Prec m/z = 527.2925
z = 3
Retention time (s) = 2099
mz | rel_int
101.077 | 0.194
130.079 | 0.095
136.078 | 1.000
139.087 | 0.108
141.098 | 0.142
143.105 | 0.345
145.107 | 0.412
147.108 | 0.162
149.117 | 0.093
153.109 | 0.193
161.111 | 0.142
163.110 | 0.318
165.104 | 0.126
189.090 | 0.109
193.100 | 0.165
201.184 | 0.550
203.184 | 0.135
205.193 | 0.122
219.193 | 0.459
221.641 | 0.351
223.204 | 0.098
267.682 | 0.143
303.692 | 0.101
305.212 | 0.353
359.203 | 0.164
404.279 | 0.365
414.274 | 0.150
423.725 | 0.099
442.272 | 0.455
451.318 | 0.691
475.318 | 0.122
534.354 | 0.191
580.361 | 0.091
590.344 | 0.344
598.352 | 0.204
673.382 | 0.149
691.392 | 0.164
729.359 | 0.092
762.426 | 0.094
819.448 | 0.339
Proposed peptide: (+304.21)-VADTAGYM(+15.99)K(+304.21)
ID confidence: very strong
Modifications: an iTRAQ 8-plex tag on the N-terminus, oxidation on M8 and an iTRAQ 8-plex tag on K9 | Molecular formula: C55[13C]14H114N16[15N]2O21S | Calculated mass: 1578.8537 Da | Precursor mass error: +1.2 ppm | Cleavages seen: 8 of 8 | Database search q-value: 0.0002 | Precursor neutral mass: 1578.856 Da | Residues the ladder does not order: none
Explained peaks:
- tag ion, 305.212
- b1, 404.279
- y1, 451.318
- b2, 475.318
- y2-CH4SO, 534.354
- b3, 590.344
- y2, 598.352
- b4-H2O, 673.382
- b4, 691.392
- b5, 762.426
- b6, 819.448

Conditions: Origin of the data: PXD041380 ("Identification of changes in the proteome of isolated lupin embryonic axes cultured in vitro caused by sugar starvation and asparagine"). Organisms in this study: Lupinus albus and Lupinus mutabilis. Sample conditions: material: embryonic axes; time: 96 h in vitro culture; medium: Heller medium. Digestion enzyme: trypsin. Spectra from Q Exactive.